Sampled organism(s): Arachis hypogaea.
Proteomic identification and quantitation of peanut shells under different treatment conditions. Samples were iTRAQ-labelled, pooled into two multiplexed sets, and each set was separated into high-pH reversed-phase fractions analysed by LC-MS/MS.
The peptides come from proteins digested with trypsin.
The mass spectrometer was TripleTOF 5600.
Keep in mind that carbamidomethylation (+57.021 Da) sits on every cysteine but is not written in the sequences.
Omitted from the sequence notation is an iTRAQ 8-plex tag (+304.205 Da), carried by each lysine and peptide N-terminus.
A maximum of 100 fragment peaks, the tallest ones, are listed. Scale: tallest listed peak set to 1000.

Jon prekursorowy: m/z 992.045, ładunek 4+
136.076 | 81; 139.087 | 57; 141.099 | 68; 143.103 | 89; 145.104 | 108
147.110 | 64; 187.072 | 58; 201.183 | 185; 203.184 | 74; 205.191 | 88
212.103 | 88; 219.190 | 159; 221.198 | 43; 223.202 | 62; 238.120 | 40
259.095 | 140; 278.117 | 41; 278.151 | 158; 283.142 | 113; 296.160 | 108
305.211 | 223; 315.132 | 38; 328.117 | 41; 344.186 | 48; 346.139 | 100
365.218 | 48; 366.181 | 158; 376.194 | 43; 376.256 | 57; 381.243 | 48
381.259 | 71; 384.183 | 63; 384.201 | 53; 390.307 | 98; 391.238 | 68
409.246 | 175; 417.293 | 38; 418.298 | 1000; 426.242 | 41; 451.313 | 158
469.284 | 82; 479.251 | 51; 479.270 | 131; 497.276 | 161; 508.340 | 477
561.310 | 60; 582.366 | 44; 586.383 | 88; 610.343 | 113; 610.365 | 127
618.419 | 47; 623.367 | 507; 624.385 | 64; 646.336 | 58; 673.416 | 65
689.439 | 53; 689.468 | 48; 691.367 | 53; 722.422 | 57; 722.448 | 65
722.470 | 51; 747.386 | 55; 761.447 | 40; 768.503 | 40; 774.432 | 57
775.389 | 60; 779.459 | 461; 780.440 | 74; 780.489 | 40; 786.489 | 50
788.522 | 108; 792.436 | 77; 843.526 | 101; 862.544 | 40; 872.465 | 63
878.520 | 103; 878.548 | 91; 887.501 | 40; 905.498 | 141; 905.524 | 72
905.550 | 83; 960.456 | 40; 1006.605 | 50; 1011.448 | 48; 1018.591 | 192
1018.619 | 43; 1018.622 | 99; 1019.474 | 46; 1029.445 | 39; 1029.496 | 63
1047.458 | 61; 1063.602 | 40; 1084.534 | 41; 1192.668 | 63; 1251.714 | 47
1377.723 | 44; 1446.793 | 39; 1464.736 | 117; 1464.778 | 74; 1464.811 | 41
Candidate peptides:
1. IPASLGYGEQGSPPTIPGGATLIFDTELVGVN(+0.98)GK	0.90
Modifications: deamidation on N32; Chemical formula: C165[13C]14H286N42[15N]2O56; Monoisotopic mass: 3964.1295 Da; Intensity explained: 47%; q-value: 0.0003; Source protein: peptidylprolyl isomerase (Ahy_A04g019837, A0A445DGQ0); Species: Arachis hypogaea
Explained peaks:
136.076 imm(Y)
212.103 internal PGG
278.151 internal PPT-H2O
283.142 internal PGGA
296.160 internal PPT
305.211 intact tag
315.132 internal GEQ
390.307 a1
409.246 internal PPTI
418.298 b1
451.313 y1
497.276 internal PGGATL
508.340 y2
586.383 b3
623.367 y3
673.416 b4
722.448 y4
768.503 b5-H2O
779.459 y5
786.489 b5
843.526 b6
878.520 y6
1006.605 b7
1063.602 b8
1192.668 b9
1377.723 b11
1464.778 b12